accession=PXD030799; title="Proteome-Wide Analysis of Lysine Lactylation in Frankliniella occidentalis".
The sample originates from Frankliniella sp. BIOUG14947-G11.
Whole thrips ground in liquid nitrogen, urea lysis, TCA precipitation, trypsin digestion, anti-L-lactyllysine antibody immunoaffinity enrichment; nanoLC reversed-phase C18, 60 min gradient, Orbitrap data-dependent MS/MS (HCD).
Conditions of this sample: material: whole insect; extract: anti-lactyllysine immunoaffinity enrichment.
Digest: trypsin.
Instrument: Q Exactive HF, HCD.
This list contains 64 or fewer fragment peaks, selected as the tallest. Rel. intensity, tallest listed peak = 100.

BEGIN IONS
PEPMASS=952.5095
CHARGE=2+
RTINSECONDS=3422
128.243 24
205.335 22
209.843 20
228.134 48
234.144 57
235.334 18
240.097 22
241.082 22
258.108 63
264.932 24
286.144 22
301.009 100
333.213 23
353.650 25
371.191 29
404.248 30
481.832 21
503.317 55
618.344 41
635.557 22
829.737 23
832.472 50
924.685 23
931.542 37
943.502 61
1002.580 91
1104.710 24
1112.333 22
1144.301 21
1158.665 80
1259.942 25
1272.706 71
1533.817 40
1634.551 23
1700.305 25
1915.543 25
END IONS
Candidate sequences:
* QELNFNGVAVK[hydroxyisobutyryl]DVAVSK, 90%
PTMs: hydroxyisobutyrylation on K11
Formula: C84H138N22O28
Error: -0.3 ppm
Bonds covered: 12 of 16
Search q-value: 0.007
Protein: Allergen Cr-PI-like (LOC113214392, A0A6J1TCU3)
Matched peaks: internal LN at 228.134, y2 at 234.144, b2-H2O at 240.097, b2-NH3 at 241.082, b2 at 258.108, y3 at 333.213, b3 at 371.191, y4 at 404.248, y5 at 503.317, y6 at 618.344, y7 at 832.472, y8 at 931.542, precursor-H2O++ at 943.502, y9 at 1002.580, y11 at 1158.665, y12 at 1272.706, y14 at 1533.817